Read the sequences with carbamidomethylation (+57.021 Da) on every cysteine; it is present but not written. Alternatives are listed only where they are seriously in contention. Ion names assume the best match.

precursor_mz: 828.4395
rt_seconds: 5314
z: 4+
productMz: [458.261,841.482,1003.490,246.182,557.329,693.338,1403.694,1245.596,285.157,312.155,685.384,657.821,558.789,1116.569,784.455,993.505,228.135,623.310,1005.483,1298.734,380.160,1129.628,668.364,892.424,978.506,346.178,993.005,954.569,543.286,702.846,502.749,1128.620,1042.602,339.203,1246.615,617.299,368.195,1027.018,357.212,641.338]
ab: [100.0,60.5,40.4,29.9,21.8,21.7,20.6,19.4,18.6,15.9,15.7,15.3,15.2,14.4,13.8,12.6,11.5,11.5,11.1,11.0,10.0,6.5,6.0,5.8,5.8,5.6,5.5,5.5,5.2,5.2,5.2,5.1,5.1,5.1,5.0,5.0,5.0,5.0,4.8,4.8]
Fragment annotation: 246.182 (y2) | 458.261 (y4) | 557.329 (y5) | 685.384 (y6) | 784.455 (y7) | 841.482 (y8) | 954.569 (y9) | 1128.620 (y11) | 1298.734 (y13) | 543.286 (b5) | 1003.490 (b9) | 1116.569 (b10) | 558.789 (b10^2) | 1245.596 (b11) | 623.310 (b11^2) | 1403.694 (b13) | 668.364 (y6-NH3) | 312.155 (b6-NH3^2) | 657.821 (b12-H2O^2) | 693.338 (b13-H2O^2) | 892.424 (b16-NH3^2) | 1027.018 (b19-NH3^2) | 228.135 (int(VQ)) | 285.157 (int(GVQ)) | 346.178 (int(PFT)) | 357.212 (int(SIVG)) | 1129.628 (y11 13C)
Possible identities: {"ASLDRPFTDLESAFYSIVGLSSLGVQVPDVK": "90%"}
Modified residues: none; Formula: C150H236N36O48; Error: +4.7 ppm; Bond coverage: 14 of 30; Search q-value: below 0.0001; Taxon: Mus musculus

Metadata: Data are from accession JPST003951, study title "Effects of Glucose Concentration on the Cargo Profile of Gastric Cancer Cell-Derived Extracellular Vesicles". Biological source: Mus musculus. Experimental condition: strain: GAN-KP gastric cancer cells; material: extracellular vesicles from conditioned medium. Digestion enzyme: trypsin. The mass spectrometer used for acquisition was Q Exactive.